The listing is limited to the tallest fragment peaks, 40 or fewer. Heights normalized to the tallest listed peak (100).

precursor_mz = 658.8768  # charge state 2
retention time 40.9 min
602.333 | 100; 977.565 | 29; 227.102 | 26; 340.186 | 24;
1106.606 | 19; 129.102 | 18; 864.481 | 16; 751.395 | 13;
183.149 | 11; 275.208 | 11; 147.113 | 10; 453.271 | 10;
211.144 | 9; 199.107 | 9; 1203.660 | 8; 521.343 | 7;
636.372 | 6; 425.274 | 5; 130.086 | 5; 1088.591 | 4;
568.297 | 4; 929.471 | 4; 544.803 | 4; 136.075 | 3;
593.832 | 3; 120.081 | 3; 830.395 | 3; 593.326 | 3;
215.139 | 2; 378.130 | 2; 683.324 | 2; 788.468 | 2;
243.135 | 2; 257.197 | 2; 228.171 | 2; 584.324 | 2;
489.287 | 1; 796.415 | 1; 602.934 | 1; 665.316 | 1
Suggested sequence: IPELIDDFVKK, high
Formula: C62H101N13O18; Calculated monoisotopic mass: 1315.7388 Da; Error: +0.2 ppm; Bond coverage: 9 of 10; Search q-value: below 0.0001; Measured neutral mass: 1315.739 Da
Labelled peaks:
147.113 → y1
275.208 → y2
521.343 → y4
636.372 → y5
751.395 → y6
864.481 → y7
977.565 → y8
489.287 → y8^2+
1106.606 → y9
1203.660 → y10
602.333 → y10^2+
211.144 → b2
340.186 → b3
453.271 → b4
796.415 → b7
129.102 → y1-H2O
130.086 → y1-NH3
257.197 → y2-H2O
1088.591 → y9-H2O
544.803 → y9-H2O^2+
593.326 → y10-H2O^2+
183.149 → a2
425.274 → a4
199.107 → PE-CO internal
215.139 → EL-CO internal
227.102 → PE internal
228.171 → VK internal
243.135 → EL internal
378.130 → DDF internal
568.297 → PELID internal
683.324 → PELIDD internal
120.081 → imm(F)
593.832 → y10-H2O^2+ isotope

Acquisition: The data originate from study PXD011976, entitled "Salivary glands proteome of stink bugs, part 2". The sample is from Nezara viridula. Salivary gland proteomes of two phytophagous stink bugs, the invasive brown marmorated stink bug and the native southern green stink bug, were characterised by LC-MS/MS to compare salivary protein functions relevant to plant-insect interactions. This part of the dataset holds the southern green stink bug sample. The sample: material: salivary glands; sex and stage: mature female; extract: soluble protein extract, trypsin digest. Proteolysis: trypsin. Spectra from Q Exactive Plus.